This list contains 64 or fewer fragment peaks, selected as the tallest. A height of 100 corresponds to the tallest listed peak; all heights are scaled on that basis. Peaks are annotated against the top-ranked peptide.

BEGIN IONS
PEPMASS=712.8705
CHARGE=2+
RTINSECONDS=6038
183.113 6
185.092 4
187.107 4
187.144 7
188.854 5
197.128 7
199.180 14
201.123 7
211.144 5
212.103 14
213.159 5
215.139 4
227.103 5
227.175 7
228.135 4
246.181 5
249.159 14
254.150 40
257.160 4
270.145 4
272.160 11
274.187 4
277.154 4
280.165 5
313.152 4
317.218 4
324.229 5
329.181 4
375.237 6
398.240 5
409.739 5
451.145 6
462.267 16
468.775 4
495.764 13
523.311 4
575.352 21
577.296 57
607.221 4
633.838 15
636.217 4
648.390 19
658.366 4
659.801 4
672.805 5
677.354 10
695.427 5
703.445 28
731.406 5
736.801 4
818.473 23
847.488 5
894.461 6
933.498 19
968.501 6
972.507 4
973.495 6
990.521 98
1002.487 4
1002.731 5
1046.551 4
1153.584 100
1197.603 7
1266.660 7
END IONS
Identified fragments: 183.113 [int SI-H2O]; 201.123 [int SI]; 249.159 [int IY-CO]; 254.150 [b3-H2O]; 257.160 [y2-NH3]; 272.160 [b3]; 274.187 [y2]; 277.154 [int IY]; 375.237 [y3]; 409.739 [y7²⁺]; 451.145 [int YGDD]; 462.267 [y4]; 495.764 [y9²⁺]; 575.352 [y5]; 577.296 [y10²⁺]; 633.838 [y11²⁺]; 677.354 [y12²⁺]; 703.445 [y6]; 818.473 [y7]; 933.498 [y8]; 972.507 [y9-H2O]; 973.495 [y9-NH3]; 990.521 [y9]; 1153.584 [y10]; 1266.660 [y11]
Candidates, best first:
1. ASIYGDDKLSTVR: 99%
Modified residues: none
Chemical formula: C61H101N17O22
Matched intensity: 71%
Bond coverage: 11 of 12
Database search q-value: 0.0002
Protein: Magnesium protoporphyrin IX methyltransferase (bchM, Q8KB38)
Location: 28-40
Observed mass: 1423.726 Da
Stretches of unproven order: V12-R13

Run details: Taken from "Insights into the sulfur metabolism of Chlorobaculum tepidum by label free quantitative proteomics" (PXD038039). In terms of species, the sample is from Chlorobaculum tepidum TLS. The sample: material: whole cell lysate; time: 40 hours post incubation. Digestion: trypsin. The technique used to fragment the peptides was HCD.